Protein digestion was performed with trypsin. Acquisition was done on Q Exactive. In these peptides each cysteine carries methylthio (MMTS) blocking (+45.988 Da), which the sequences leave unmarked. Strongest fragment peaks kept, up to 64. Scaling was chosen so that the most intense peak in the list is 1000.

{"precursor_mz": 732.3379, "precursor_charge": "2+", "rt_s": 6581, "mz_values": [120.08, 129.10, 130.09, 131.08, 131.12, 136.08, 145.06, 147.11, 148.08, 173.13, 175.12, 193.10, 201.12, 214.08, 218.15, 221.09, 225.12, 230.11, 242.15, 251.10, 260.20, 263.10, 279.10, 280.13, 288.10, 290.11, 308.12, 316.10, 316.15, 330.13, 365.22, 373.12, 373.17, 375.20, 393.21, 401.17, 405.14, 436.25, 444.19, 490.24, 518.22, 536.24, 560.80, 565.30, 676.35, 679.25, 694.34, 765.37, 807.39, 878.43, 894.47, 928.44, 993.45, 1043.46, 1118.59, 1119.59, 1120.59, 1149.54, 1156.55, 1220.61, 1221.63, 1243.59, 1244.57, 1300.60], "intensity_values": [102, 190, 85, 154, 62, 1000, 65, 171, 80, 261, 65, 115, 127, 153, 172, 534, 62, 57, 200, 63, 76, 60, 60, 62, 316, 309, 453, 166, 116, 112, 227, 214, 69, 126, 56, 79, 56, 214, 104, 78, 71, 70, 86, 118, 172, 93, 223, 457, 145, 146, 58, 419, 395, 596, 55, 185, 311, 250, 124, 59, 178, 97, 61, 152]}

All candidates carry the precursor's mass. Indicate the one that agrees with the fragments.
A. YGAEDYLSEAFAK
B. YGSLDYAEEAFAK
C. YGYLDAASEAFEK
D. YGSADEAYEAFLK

Pick B, YGSLDYAEEAFAK. Matched b and y ions by option: 8 for A, 15 for B, 4 for C and 7 for D.

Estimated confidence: high
Assignments: 147.11: y1, 218.15: y2, 365.22: y3, 436.25: y4, 565.30: y5, 694.34: y6, 765.37: y7, 928.44: y8, 1043.46: y9, 1156.55: y10, 1243.59: y11, 1300.60: y12, 221.09: b2, 308.12: b3, 536.24: b5, 129.10: y1-H2O, 130.09: y1-NH3, 201.12: y2-NH3, 290.11: b3-H2O, 518.22: b5-H2O, 193.10: a2, 280.13: a3, 145.06: int(GS), 251.10: int(DY-CO), 279.10: int(DY), 316.15: int(SLD), 330.13: int(AEE), 373.17: int(GSLD), 401.17: int(AEEA), 120.08: immonium F, 136.08: immonium Y